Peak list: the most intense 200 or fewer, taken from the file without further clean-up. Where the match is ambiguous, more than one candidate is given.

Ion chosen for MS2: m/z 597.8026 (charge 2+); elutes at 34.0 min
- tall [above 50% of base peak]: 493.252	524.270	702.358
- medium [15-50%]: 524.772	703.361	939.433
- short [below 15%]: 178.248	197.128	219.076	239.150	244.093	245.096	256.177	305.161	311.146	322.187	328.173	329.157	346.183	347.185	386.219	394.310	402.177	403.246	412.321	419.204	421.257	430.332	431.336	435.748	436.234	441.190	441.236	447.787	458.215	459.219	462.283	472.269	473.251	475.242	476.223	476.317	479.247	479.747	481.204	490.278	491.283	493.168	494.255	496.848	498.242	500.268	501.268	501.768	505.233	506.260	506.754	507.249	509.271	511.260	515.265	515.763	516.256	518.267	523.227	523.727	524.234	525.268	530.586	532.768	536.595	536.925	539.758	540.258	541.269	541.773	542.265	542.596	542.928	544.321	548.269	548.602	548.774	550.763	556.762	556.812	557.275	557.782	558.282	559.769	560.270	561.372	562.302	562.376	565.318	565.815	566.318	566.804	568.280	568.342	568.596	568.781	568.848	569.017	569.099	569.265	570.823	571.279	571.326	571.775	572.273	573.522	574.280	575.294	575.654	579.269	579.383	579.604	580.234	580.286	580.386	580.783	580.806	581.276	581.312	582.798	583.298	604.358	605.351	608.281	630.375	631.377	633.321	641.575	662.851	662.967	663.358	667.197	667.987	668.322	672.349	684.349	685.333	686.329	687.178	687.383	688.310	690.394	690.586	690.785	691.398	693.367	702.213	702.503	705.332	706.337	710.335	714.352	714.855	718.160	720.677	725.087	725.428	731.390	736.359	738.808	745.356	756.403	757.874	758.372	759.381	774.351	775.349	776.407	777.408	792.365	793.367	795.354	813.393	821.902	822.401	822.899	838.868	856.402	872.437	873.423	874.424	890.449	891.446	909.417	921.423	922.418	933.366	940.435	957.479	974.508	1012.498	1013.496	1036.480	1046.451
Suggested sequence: VRFSPDGNRF
Certainty: 0.99
Competing matches: nothing close
Molecular formula: C53H79N17O15
Bonds covered: 9 of 9
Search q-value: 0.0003
Protein: WD repeat-containing protein 1 (WDR1, O75083)
Precursor neutral mass: 1193.591 Da
Order not fixed by the main ion series: none
Annotated peaks: b2-17 239.150, b2 256.177, y2-17 305.161, y2 322.187, internal-GNR 328.173, b3-17 386.219, b3 403.246, y3-17 419.204, y3 436.234, a4 462.283, b4-18 472.269, b4-17 473.251, y4-18 475.242, y4-17 476.223, b4 490.278, b4 iso1 491.283, y4 493.252, y4 iso1 494.255, b9-18^2+ 506.260, b9-17^2+ 506.754, b9^2+ 515.265, b9^2+ iso1 515.763, y9-17^2+ 539.758, y9-17^2+ iso1 540.258, y9^2+ 548.269, y9^2+ iso1 548.774, y5 608.281, b6-18 684.349, b6-17 685.333, y6-17 688.310, b6 702.358, b6 iso1 703.361, y6 705.332, y6 iso1 706.337, a7 731.390, b7 759.381, y7-18 774.351, y7-18 iso1 775.349, y7 792.365, y7 iso1 793.367, b8-17 856.402, b8 873.423, b8 iso1 874.424, y8-18 921.423, y8 939.433, y8 iso1 940.435, b9-17 1012.498, b9-17 iso1 1013.496

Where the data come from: Organism: Homo sapiens. The sample: material: CD34-enriched hematopoietic progenitor cells from mobilized blood; clinical group: benign (no hematological malignancy); extract: HLA class I peptides (W6/32 immunoaffinity); method: nano-LC-MS/MS, Orbitrap Fusion Lumos, CID, positive. Protease treatment was omitted before the peptides were measured. These are CID spectra.